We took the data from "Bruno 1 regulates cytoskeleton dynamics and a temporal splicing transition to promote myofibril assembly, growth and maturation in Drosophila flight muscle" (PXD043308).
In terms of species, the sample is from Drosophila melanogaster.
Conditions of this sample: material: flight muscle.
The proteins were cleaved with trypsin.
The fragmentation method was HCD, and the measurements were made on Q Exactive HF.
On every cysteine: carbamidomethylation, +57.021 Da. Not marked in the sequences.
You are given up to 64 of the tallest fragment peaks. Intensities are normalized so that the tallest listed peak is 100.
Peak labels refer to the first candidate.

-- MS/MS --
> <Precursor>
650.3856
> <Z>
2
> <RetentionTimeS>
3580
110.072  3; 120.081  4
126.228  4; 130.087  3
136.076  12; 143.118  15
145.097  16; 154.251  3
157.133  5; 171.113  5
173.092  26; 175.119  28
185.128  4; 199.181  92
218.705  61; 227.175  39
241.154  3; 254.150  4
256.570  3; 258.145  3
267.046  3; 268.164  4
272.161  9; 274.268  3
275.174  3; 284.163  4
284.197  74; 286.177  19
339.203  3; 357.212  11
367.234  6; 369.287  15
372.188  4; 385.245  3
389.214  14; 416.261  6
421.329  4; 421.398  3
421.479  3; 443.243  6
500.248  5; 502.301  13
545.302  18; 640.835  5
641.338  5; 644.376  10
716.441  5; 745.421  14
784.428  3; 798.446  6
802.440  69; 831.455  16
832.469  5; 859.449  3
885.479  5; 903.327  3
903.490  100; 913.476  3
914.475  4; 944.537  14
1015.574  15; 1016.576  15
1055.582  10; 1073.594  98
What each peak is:
  175.119 y1
  416.261 y3
  545.302 y4
  644.376 y5
  745.421 y6
  802.440 y7
  903.490 y8
  1016.576 y9
  1073.594 y10
  227.175 b2
  284.197 b3
  784.428 y7-H2O
  885.479 y8-H2O
  443.243 y8-H2O(2+)
  1055.582 y10-H2O
  199.181 a2
  143.118 internal-LG-CO
  171.113 internal-LG
  254.150 internal-GLT-H2O
  258.145 internal-GTV
  272.161 internal-GLT
  385.245 internal-LGLT
Peptide: LLGLTGTVEQIR (0.99)
Elemental formula: C57H102N16O18
Monoisotopic mass: 1298.7558 Da
Precursor error: +0.7 ppm
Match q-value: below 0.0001
From protein: AT19154p (Scox, Q9VMX4)
Taxon: Drosophila melanogaster
Neutral mass: 1298.757 Da
Probably mixed in: TALAIDTIINQK (2+), giving b2 173.092, b3 286.177, b4 357.212, y3 389.214, y4 502.301, y7 831.455, y8 944.537, y9 1015.574